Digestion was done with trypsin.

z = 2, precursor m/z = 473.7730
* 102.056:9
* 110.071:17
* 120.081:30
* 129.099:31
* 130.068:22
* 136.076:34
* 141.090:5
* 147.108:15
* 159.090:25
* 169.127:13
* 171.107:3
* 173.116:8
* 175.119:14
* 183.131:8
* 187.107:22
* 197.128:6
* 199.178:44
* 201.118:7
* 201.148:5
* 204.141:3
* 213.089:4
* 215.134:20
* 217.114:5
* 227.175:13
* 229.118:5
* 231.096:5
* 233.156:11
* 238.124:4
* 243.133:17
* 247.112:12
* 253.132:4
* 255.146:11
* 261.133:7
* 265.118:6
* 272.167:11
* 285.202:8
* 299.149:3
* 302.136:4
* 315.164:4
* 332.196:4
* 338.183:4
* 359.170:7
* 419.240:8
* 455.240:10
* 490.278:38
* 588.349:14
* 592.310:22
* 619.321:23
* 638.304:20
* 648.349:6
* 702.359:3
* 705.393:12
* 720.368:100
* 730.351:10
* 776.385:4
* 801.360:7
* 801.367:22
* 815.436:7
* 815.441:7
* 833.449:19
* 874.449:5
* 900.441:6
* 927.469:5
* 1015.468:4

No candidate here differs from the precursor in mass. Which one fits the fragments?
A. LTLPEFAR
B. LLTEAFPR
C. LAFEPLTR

LLTEAFPR, labeled B. In terms of matched b and y ions, the counts are 3 for A, 7 for B and 3 for C.

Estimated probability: 0.99
Marked peaks:
immonium E: 102.06
immonium F: 120.08
y(1): 175.12
a(2): 199.18
b(2): 227.18
y(2)-NH3: 255.15
internal TEA: 302.14
y(3): 419.24
y(4): 490.28
y(5): 619.32
y(6)-H2O: 702.36
y(6): 720.37
y(7)-H2O: 815.44
y(7): 833.45